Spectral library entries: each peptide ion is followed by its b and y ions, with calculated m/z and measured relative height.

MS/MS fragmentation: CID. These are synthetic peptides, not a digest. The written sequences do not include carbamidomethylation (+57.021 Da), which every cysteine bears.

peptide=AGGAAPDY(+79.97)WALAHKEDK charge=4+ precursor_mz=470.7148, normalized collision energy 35
147.113	1	y1+
186.087	5	b3+
219.450	1	y5+++
257.124	11	b4+
260.142	1	y4++
262.140	3	y2+
328.162	11	b5+
364.190	3	y6++
366.529	4	y9+++
420.732	9	y7++
425.214	2	b6+
447.539	5	y10+++
456.251	21	y8++
518.233	100	y12+++
540.241	4	b7+
541.912	66	y13+++
549.291	12	y9++
565.591	11	y14+++
578.582	8	b16+++
584.598	90	y15+++
603.605	64	y16+++
656.336	1	y5+
670.805	9	y10++
727.373	2	y6+
728.319	7	y11++
776.845	73	y12++
783.271	2	b8+
812.364	15	y13++

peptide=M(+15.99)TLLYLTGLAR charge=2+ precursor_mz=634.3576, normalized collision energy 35
246.156	11	y2+
249.090	33	b2+
259.158	2	y5++
315.700	2	y6++
359.240	10	y3+
362.174	30	b3+
397.232	3	y7++
416.262	51	y4+
475.258	33	b4+
510.316	10	y9++
517.309	46	y5+
560.840	15	y10++
630.393	14	y6+
638.322	4	b5+
751.406	15	b6+
793.457	100	y7+
852.454	26	b7+
906.541	64	y8+
909.475	7	b8+
1019.625	23	y9+
1022.559	8	b9+
1093.596	7	b10+
1120.672	8	y10+

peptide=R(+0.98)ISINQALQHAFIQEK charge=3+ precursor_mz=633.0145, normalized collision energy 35
271.176	2	b2+
436.735	6	y7++
500.764	1	y8++
517.298	1	y4+
557.306	6	y9++
592.825	5	y10++
656.854	4	y11++
664.366	3	y5+
713.875	46	y12++
735.404	2	y6+
770.418	15	y13++
813.934	100	y14++
870.476	8	y15++
872.462	2	y7+
875.965	2	b15++

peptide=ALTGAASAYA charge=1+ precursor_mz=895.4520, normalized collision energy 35
414.235	3	b5+
482.225	2	y5+
485.272	8	b6+
572.304	6	b7+
610.283	2	y7+
643.341	46	b8+
711.331	7	y8+
806.404	100	b9+
824.415	1	y9+

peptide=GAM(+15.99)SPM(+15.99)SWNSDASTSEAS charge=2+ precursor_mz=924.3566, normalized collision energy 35
306.130	5	y3+
363.133	30	b4+
393.162	15	y4+
460.186	1	b5+
494.209	11	y5+
581.241	26	y6+
607.221	26	b6+
652.278	21	y7+
694.253	14	b7+
767.305	16	y8+
854.337	45	y9+
880.333	100	b8+
968.380	26	y10+
994.376	39	b9+
1081.408	19	b10+
1154.460	5	y11+
1196.435	31	b11+
1241.492	16	y12+
1267.472	61	b12+
1354.504	38	b13+
1455.552	37	b14+
1485.580	22	y14+
1572.612	3	y15+
1671.626	6	b16+